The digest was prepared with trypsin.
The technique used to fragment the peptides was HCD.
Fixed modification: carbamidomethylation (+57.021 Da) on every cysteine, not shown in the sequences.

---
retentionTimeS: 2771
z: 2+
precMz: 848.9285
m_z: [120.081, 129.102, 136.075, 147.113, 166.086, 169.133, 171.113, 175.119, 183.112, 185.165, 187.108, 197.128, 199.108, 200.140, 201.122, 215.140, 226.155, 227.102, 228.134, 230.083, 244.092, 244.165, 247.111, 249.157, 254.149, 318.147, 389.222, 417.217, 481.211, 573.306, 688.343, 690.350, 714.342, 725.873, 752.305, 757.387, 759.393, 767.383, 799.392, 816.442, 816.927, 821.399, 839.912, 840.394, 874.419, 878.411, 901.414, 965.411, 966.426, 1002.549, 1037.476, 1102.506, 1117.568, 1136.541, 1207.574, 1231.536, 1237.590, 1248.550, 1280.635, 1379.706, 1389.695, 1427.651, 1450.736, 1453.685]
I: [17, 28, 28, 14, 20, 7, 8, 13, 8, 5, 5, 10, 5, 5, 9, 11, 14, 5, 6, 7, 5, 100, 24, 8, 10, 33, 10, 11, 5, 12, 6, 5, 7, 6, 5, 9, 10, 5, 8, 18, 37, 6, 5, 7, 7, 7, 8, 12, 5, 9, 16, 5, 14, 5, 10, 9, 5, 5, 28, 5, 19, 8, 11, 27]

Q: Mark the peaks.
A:
y(2): 244.165
p-CH4SO++: 816.927
b(3): 318.147
imm Y: 136.075
y(1)-H2O: 129.102
y(11): 1280.635
b(13): 1453.685
b(2): 247.111
b(13)-CH4SO: 1389.695
y(7): 816.442
y(2)-H2O: 226.155
y(10): 1117.568
y(1): 147.113
IT internal: 215.140
y(13): 1450.736
b(4): 417.217
IT-H2O internal: 197.128
a(4): 389.222
b(3)-CH4SO: 254.149
y(9): 1002.549
y(14)++: 799.392
AV internal: 171.113
b(2)-CH4SO: 183.112
y(13)++: 725.873
y(6): 688.343
p-H2O++: 839.912
y(12): 1379.706
SV internal: 187.108
y(12)++: 690.350
M[Oxidation]AVY internal: 481.211

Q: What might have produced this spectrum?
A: VM[Oxidation]AVYN[Deamidated]SVKDITDPK
Confidence: 0.99

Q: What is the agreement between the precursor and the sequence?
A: Error +2.1 ppm vs. calculated m/z 848.9267.